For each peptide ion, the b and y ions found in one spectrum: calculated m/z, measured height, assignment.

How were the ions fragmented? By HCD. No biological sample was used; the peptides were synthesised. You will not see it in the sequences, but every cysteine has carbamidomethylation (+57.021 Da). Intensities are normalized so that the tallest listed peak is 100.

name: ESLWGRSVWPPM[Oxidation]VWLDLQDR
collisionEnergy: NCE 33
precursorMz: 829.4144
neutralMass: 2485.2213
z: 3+
mz: [175.119, 217.082, 290.146, 330.166, 418.204, 531.289, 551.277, 599.804, 644.821, 646.315, 648.330, 693.348, 721.848, 729.368, 759.400, 771.382, 816.400, 864.422, 915.468, 945.479, 985.999, 1044.547, 1079.039, 1101.548, 1191.583, 1198.600, 1288.635, 1385.688, 1541.757]
RelativeIntensity: [19, 7, 3, 3, 5, 37, 5, 19, 20, 32, 4, 100, 1, 4, 38, 3, 6, 2, 36, 48, 10, 29, 8, 100, 5, 3, 20, 7, 1]
annotation: ["y1", "b2", "y2", "b3", "y3", "y4", "b9 2+", "b10 2+", "y10 2+", "y5", "b11 2+", "y11 2+", "b12 2+", "b6", "y6", "b13 2+", "b7", "b14 2+", "b8", "y7", "y16 2+", "y8", "y17 2+", "b9", "y9", "b10", "y10", "y11", "b13"]

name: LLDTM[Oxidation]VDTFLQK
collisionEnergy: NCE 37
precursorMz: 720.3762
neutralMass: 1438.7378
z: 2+
mz: [147.113, 227.175, 275.171, 342.202, 388.255, 443.250, 499.255, 535.324, 549.779, 590.285, 636.372, 689.354, 751.398, 804.381, 850.467, 997.502, 1098.550, 1213.577]
RelativeIntensity: [60, 96, 84, 51, 99, 15, 6, 66, 1, 6, 89, 5, 100, 2, 79, 18, 12, 22]
annotation: ["y1", "b2", "y2", "b3", "y3", "b4", "y8 2+", "y4", "y9 2+", "b5", "y5", "b6", "y6", "b7", "y7", "y8", "y9", "y10"]

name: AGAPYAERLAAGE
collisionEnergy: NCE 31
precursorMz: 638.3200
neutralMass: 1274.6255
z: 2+
mz: [129.066, 148.060, 200.103, 205.082, 276.119, 297.156, 347.156, 460.219, 465.246, 500.764, 531.256, 536.283, 538.772, 574.291, 616.341, 745.384, 816.421, 929.484, 979.484, 1000.521, 1071.558, 1076.537]
RelativeIntensity: [9, 11, 6, 16, 9, 3, 2, 3, 7, 3, 2, 2, 100, 5, 7, 13, 37, 6, 26, 10, 5, 29]
annotation: ["b2", "y1", "b3", "y2", "y3", "b4", "y4", "b5", "b9 2+", "b10 2+", "b6", "b11 2+", "y10 2+", "y11 2+", "y6", "y7", "y8", "b9", "y9", "b10", "b11", "y10"]

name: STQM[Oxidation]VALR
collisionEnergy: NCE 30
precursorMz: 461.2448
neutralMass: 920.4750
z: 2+
mz: [175.119, 189.087, 288.203, 303.176, 317.146, 359.240, 367.205, 417.729, 458.309, 464.181, 605.344, 733.403, 834.450]
RelativeIntensity: [46, 38, 32, 6, 10, 87, 21, 12, 88, 12, 100, 76, 2]
annotation: ["y1", "b2", "y2", "y5 2+", "b3", "y3", "y6 2+", "y7 2+", "y4", "b4", "y5", "y6", "y7"]

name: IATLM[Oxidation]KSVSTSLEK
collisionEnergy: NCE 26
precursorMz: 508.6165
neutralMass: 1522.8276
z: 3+
mz: [147.113, 185.128, 286.176, 476.271, 563.295, 577.319, 619.837, 664.351, 670.361, 674.391, 705.879, 761.423, 763.420, 850.452, 978.547]
RelativeIntensity: [5, 23, 3, 4, 16, 4, 15, 23, 100, 9, 72, 3, 5, 11, 5]
annotation: ["y1", "b2", "b3", "y4", "y10 2+", "y5", "y11 2+", "y6", "y12 2+", "b6", "y13 2+", "b7", "y7", "y8", "y9"]

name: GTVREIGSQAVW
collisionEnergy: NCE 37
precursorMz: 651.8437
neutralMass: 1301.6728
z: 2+
mz: [159.076, 205.097, 304.166, 328.690, 357.201, 400.717, 414.246, 464.746, 500.265, 543.289, 656.373, 713.394, 800.426, 928.485, 999.522, 1098.590]
RelativeIntensity: [4, 73, 21, 3, 4, 7, 12, 5, 13, 20, 33, 32, 29, 63, 100, 21]
annotation: ["b2", "y1", "y2", "b6 2+", "b7 2+", "b8 2+", "b4", "b9 2+", "b10 2+", "b5", "b6", "b7", "b8", "b9", "b10", "b11"]

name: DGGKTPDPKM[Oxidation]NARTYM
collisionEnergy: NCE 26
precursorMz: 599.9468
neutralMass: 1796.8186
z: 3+
mz: [358.172, 459.220, 515.744, 556.273, 564.270, 670.310, 671.299, 720.834, 755.350, 902.386]
RelativeIntensity: [3, 5, 1, 3, 100, 2, 37, 2, 2, 3]
annotation: ["b4", "b5", "y8 2+", "b6", "y9 2+", "y11 2+", "b7", "y12 2+", "y6", "y7"]

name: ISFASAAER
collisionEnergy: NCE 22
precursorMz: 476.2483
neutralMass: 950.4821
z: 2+
mz: [175.119, 201.123, 304.162, 348.192, 375.199, 376.190, 419.229, 419.706, 446.236, 506.261, 533.268, 577.298, 604.305, 751.373, 838.405]
RelativeIntensity: [3, 56, 2, 9, 10, 36, 13, 7, 15, 2, 63, 2, 56, 100, 66]
annotation: ["y1", "b2", "y2", "b3", "y3", "y7 2+", "b4", "y8 2+", "y4", "b5", "y5", "b6", "y6", "y7", "y8"]

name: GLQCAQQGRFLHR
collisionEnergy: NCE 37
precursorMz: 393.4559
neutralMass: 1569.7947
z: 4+
mz: [171.113, 175.119, 299.171, 312.178, 364.719, 393.230, 425.262, 457.259, 459.202, 505.265, 521.289, 556.807, 572.330, 636.823]
RelativeIntensity: [17, 100, 5, 24, 2, 33, 15, 39, 2, 2, 28, 46, 21, 9]
annotation: ["b2", "y1", "b3", "y2", "y5 2+", "y6 2+", "y3", "y7 2+", "b4", "y12 3+", "y8 2+", "y9 2+", "y4", "y10 2+"]